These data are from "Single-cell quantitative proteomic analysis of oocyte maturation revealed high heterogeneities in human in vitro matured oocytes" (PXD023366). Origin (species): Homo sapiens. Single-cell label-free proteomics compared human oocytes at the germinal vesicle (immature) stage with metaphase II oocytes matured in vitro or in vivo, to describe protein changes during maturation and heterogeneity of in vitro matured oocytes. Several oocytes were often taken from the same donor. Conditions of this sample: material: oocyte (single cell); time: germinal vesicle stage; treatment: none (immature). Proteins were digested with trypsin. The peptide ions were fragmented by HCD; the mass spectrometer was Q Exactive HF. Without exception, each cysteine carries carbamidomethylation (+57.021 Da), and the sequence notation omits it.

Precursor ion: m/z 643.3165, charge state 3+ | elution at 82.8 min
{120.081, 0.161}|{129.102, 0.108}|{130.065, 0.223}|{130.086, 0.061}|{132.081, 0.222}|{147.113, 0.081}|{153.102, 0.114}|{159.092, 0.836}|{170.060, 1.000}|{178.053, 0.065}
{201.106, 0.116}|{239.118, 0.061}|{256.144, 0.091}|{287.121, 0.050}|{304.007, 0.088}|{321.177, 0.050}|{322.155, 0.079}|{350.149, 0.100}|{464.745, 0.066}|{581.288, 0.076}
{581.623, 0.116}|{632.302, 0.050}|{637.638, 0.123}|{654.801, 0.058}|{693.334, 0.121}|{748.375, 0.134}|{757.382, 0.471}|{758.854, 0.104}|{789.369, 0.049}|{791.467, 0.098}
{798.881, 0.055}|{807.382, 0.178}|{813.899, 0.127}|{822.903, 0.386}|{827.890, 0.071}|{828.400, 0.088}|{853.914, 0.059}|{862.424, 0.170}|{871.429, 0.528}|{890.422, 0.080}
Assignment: WPMGGSGVVEVPFLLSSK + a calcium ion in place of two protons (+37.947 Da) (site open)
Assignment confidence: 0.40
Competing matches: other, 0.60
Observed mass: 1926.928 Da
Fragment matches: y1 at 147.11, y3 at 321.18, y7 at 791.47, y15++ at 757.38, y16++ at 822.90, y17+++ at 581.29, y1-H2O at 129.10, y1-NH3 at 130.09, y15-H2O++ at 748.38, y16-H2O++ at 813.90, y17-H2O++ at 862.42, a2 at 256.14, precursor-NH3+++ at 637.64, Imm-F at 120.08, Imm-W at 159.09, y17+++ isotope at 581.62